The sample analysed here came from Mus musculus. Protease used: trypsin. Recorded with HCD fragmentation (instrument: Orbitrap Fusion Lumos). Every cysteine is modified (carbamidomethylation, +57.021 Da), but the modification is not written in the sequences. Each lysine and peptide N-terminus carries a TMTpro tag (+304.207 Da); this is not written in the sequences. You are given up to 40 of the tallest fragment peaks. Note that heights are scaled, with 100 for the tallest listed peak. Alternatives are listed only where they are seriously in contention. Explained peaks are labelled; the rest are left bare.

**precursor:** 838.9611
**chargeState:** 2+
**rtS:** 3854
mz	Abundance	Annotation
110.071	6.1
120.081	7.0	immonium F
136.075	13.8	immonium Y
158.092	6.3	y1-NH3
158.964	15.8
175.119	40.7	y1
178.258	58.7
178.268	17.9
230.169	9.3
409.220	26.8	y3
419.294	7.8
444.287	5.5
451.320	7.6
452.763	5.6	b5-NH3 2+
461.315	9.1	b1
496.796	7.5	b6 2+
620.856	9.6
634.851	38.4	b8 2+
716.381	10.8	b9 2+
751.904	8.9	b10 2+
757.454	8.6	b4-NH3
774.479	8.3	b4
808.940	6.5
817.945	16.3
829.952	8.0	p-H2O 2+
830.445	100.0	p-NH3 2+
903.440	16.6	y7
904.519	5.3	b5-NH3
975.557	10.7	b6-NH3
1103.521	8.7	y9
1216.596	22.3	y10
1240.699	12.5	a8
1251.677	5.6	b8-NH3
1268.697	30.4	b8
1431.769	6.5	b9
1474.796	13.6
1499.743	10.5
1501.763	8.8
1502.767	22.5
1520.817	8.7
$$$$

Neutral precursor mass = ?
It comes to 1675.908 Da, via (m/z − 1.00728) × 2.

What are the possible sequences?
RIAEFAFEYAR - 0.99

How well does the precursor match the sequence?
The calculated m/z is 838.9576, so the error is +4.2 ppm.